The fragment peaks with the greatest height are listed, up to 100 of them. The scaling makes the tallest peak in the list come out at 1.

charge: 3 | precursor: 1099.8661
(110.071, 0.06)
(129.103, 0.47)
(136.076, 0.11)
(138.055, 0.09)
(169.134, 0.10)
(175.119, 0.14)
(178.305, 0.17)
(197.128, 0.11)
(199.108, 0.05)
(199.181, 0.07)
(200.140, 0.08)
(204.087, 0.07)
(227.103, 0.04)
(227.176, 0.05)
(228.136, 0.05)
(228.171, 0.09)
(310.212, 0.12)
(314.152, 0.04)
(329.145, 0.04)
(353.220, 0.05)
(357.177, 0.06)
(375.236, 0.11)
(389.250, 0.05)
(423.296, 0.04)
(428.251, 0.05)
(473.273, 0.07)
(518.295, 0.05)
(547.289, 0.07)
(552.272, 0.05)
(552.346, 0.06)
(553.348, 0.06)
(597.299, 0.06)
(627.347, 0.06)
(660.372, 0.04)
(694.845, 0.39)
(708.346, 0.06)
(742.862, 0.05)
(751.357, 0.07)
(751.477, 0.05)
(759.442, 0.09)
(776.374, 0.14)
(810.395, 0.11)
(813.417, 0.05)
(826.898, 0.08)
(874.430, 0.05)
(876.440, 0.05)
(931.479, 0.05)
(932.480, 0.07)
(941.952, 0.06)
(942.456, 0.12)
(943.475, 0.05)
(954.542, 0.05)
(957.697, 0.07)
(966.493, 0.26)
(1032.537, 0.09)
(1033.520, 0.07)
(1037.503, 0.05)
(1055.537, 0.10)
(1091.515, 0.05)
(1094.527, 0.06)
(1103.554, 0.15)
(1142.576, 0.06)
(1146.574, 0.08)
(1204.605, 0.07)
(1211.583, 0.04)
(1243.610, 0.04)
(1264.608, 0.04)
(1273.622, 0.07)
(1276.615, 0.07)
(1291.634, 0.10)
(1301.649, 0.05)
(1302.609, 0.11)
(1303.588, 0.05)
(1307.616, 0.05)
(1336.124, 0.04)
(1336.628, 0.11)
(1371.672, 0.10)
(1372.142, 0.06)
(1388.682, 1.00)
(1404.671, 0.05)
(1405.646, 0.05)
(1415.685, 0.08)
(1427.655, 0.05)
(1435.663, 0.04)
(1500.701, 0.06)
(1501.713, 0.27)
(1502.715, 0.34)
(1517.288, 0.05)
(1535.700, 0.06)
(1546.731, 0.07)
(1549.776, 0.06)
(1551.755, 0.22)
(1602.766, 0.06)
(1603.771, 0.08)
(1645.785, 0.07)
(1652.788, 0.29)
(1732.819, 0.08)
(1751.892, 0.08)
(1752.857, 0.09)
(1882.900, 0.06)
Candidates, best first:
1. VKAEQAGEELSC(+57.02)IMVTYPSTHGVYEETIR [0.99]
Mass error: +2.2 ppm
Explained intensity: 51%
Backbone bonds with an ion: 22 of 28
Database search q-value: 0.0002
Fragment annotation: 1388.682 y12, 694.845 y12²⁺, 1652.788 y14, 966.493 y8, 1551.755 y13, 1103.554 y9, 175.119 y1, 776.374 y13²⁺, 942.456 b9, 1336.628 y23²⁺+i, 810.395 y6, 136.076 imm(Y), 1302.609 b12, 1291.634 y11, 1371.672 y12-NH3, 1055.537 b10, 228.171 b2, 1751.892 y15, 1415.685 b13, 826.898 y14²⁺, 1204.605 y10, 1645.785 b15, 1546.731 b14, 1273.622 y11-H2O, 1535.700 y27²⁺, 627.347 b6, 110.071 imm(H), 1142.576 b11, 708.346 b13²⁺, 941.952 y16²⁺, 1882.900 y16, 876.440 y15²⁺, 813.417 b8, 428.251 b4, 389.250 y3, 518.295 y4, 552.272 y9²⁺, 1307.616 y22²⁺, 1435.663 y25²⁺, 329.145 AEQ internal, 1336.124 y23²⁺
Probably co-isolated: AKPVLLEPIM(+15.99)KVEVETPEENTGDVIGDLSR/3 at m/z 1098.91, with 200.140 b2, 375.236 y3, 660.372 y6, 751.477 b7, 759.442 y7, 931.479 y9, 1032.537 y10, 1146.574 y11, 1404.671 y13, 1501.713 y14, 1602.766 y15

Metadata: Proteins were cut into peptides with trypsin. MS2 spectra: HCD, acquired on Orbitrap Fusion Lumos.